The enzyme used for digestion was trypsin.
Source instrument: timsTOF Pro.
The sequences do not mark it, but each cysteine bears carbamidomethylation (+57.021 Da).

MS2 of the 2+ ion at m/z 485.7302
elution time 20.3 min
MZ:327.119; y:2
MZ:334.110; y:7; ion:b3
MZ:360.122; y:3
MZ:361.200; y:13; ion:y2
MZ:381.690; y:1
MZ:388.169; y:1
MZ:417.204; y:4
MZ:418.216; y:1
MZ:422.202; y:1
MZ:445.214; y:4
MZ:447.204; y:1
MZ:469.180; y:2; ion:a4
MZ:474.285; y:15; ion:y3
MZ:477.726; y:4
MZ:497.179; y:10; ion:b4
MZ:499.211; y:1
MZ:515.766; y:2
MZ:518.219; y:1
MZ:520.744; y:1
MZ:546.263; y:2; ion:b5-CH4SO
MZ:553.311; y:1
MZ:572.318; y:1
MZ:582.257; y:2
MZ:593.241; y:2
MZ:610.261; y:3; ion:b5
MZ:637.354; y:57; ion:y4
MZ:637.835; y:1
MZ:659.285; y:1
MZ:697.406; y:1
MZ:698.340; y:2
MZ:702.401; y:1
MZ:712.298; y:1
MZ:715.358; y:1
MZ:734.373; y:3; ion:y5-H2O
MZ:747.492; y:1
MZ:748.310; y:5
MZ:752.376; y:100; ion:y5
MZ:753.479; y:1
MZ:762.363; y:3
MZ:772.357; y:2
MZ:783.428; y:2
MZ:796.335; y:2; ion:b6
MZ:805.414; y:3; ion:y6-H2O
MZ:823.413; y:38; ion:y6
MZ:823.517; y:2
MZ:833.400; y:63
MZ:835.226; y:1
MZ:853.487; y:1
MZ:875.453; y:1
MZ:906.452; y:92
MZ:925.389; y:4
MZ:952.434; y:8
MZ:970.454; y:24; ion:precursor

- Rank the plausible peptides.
  M(+15.99)ADYIWR
How sure: 0.99
Close rivals: none found